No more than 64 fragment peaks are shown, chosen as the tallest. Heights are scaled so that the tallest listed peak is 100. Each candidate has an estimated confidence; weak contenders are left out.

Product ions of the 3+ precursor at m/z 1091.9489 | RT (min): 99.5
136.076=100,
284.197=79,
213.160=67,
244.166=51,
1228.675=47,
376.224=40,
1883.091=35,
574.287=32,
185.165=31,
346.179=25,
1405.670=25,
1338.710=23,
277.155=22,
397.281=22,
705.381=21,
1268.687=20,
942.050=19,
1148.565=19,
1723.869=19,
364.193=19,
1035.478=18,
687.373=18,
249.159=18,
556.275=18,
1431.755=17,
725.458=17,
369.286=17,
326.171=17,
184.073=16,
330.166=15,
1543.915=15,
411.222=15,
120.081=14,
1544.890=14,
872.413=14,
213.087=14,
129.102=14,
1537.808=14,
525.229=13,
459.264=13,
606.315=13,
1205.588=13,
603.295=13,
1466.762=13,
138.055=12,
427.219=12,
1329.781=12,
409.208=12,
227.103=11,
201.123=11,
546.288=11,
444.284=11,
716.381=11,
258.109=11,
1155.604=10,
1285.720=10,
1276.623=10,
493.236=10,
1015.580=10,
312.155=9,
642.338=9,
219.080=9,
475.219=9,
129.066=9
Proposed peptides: {"VLYLSELPDLTFPEITLSEIKFPAISIPK": 0.90}
PTMs: none; Theoretical neutral mass: 3272.8200 Da; Precursor error: +1.5 ppm; Intensity explained: 51%; Bonds covered: 11 of 28; Observed mass: 3272.825 Da
Fragment annotation: imm F 120.081; y1-18 129.102; imm Y 136.076; a2 185.165; b2 213.160; y2 244.166; int. LSE-18 312.155; int. LPD 326.171; int. LSE 330.166; int. TFP 346.179; b3 376.224; int. SELP 427.219; y4 444.284; int. LTFP 459.264; int. TFPE 475.219; int. PDLTF 574.287; b6-18 687.373; b6 705.381; y7 725.458; y17(2+) 942.050; y18(2+) 1015.580; y22(2+) 1228.675; y12 1329.781; y14 1543.915; y17 1883.091

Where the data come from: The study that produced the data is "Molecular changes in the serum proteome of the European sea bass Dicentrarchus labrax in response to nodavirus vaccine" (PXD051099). Biological source: Dicentrarchus labrax. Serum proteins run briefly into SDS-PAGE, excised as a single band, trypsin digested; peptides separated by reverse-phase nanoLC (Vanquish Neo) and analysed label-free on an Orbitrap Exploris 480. Conditions of this sample: material: blood serum. Proteolysis: trypsin. MS used: Orbitrap Exploris 480.